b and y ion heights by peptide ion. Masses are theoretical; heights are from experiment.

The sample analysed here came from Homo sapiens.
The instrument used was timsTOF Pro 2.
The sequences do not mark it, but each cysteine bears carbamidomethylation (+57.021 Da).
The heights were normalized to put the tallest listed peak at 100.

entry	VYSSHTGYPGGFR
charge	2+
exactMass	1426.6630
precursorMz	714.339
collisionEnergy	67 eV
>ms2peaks
> [696.346]=100 [y6]
> [1165.538]=98 [y11]
> [991.474]=95 [y9]
> [263.139]=91 [b2]
> [753.368]=77 [y7]
> [379.209]=63 [y3]
> [895.394]=47 [b8]
> [533.283]=35 [y5]
> [854.416]=35 [y8]
> [1328.602]=23 [y12]
> [732.331]=16 [b7]

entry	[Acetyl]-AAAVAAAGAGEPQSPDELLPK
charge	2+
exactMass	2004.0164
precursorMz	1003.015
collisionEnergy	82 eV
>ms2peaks
> [256.129]=100 [b3]
> [355.198]=84 [b4]
> [426.235]=78 [b5]
> [497.272]=40 [b6]
> [1123.599]=32 [y10]
> [625.330]=27 [b8]
> [568.309]=27 [b7]
> [244.166]=17 [y2]
> [185.092]=13 [b2]
> [1437.722]=13 [y14]
> [1309.663]=12 [y12]
> [357.250]=11 [y3]
> [1508.759]=10 [y15]
> [811.456]=9 [y7]
> [898.488]=8 [y8]
> [753.389]=7 [b10]
> [1579.796]=7 [y16]
> [470.334]=7 [y4]
> [696.367]=7 [b9]
> [1252.642]=5 [y11]
> [599.376]=4 [y5]
> [882.432]=4 [b11]
> [1291.628]=4 [b15]
> [1380.701]=4 [y13]
> [1650.833]=4 [y17]
> [1858.918]=4 [b20]
> [714.403]=3 [y6]
> [1194.575]=3 [b14]
> [1107.543]=2 [b13]
> [1820.939]=2 [y19]
> [1026.547]=1 [y9]
> [1749.902]=1 [y18]

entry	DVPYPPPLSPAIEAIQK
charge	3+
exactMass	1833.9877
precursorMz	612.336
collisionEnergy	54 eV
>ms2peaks
> [669.324]=100 [b6]
> [435.258]=86 [y8^2]
> [632.369]=78 [y12^2]
> [275.171]=70 [y2]
> [588.335]=68 [y5]
> [680.895]=68 [y13^2]
> [215.103]=54 [b2]
> [956.541]=54 [y9]
> [535.316]=52 [y10^2]
> [772.456]=47 [y7]
> [312.155]=44 [b3]
> [869.509]=40 [y8]
> [1263.731]=39 [y12]
> [701.419]=38 [y6]
> [1069.625]=38 [y10]
> [459.293]=35 [y4]
> [1166.678]=24 [y11]

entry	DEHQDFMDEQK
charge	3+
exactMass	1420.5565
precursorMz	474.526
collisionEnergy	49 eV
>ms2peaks
> [625.221]=100 [b5]
> [519.241]=83 [y4]
> [382.136]=64 [b3]
> [510.194]=36 [b4]
> [638.233]=34 [b10^2]
> [772.290]=29 [b6]

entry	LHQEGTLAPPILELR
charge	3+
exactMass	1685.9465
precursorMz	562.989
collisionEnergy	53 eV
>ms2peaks
> [740.466]=100 [y6]
> [419.263]=57 [y7^2]
> [837.519]=56 [y7]
> [251.150]=48 [b2]
> [643.414]=43 [y5]
> [666.321]=35 [b6]
> [508.251]=31 [b4]
> [779.405]=30 [b7]
> [417.246]=29 [y3]
> [530.330]=28 [y4]
> [288.203]=28 [y2]
> [379.209]=23 [b3]
> [908.556]=21 [y8]
> [850.442]=18 [b8]
> [370.737]=16 [y6^2]
> [565.273]=12 [b5]
> [947.495]=7 [b9]

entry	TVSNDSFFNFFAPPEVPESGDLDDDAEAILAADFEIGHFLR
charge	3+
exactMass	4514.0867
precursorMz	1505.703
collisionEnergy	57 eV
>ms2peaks
> [1001.997]=100 [y18^2]
> [638.328]=87 [y11^2]
> [1275.648]=33 [y11]
> [1377.611]=12 [b12]

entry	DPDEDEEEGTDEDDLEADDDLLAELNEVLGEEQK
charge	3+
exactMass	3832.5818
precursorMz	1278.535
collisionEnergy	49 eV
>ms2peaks
> [590.278]=100 [y5]
> [701.226]=81 [b6]
> [1358.680]=81 [y12]
> [931.473]=67 [y8]
> [147.113]=62 [y1]
> [802.430]=62 [y7]
> [703.362]=61 [y6]
> [1591.504]=60 [b14]
> [457.157]=48 [b4]
> [1287.643]=46 [y11]
> [572.183]=44 [b5]
> [1704.588]=43 [b15]
> [1471.764]=42 [y13]
> [1699.875]=42 [y15]
> [830.269]=37 [b7]
> [1117.380]=37 [b10]
> [959.311]=31 [b8]
> [1584.848]=30 [y14]
> [404.214]=25 [y3]
> [1045.516]=20 [y9]
> [1158.600]=20 [y10]
> [1833.630]=10 [b16]
> [1016.333]=9 [b9]

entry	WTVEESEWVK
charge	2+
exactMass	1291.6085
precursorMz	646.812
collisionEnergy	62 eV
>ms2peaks
> [432.261]=100 [y3]
> [246.181]=51 [y2]
> [906.420]=45 [y7]
> [777.378]=44 [y6]
> [1005.489]=44 [y8]
> [648.335]=39 [y5]
> [732.320]=32 [b6]
> [561.303]=25 [y4]
> [861.362]=24 [b7]
> [1106.536]=22 [y9]
> [516.245]=22 [b4]

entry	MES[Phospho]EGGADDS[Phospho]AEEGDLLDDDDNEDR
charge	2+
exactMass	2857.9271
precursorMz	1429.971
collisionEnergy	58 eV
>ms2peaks
> [648.258]=100 [y5]
> [993.339]=98 [y8]
> [1106.423]=88 [y9]
> [290.146]=79 [y2]
> [428.089]=78 [b3]
> [878.312]=71 [y7]
> [533.231]=65 [y4]
> [175.119]=60 [y1]
> [261.090]=60 [b2]
> [1649.641]=48 [y14]
> [742.211]=43 [b7]
> [763.285]=42 [y6]
> [1391.556]=39 [y12]
> [1520.598]=39 [y13]
> [1334.534]=38 [y11]
> [857.238]=37 [b8]
> [419.188]=35 [y3]
> [1887.676]=34 [y16]
> [1720.678]=31 [y15]
> [1219.507]=28 [y10]
> [1139.264]=25 [b10]
> [1468.386]=20 [b13]
> [1525.407]=20 [b14]
> [1640.434]=18 [b15]
> [1339.343]=18 [b12]
> [972.265]=15 [b9]

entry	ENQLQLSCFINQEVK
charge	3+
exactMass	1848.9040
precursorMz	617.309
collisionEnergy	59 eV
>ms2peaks
> [372.151]=100 [b3]
> [1037.508]=33 [y8]
> [617.325]=27 [y5]
> [485.235]=22 [b4]
> [730.409]=22 [y6]
> [244.093]=18 [b2]
> [613.294]=17 [b5]
> [877.478]=17 [y7]
> [1124.541]=9 [y9]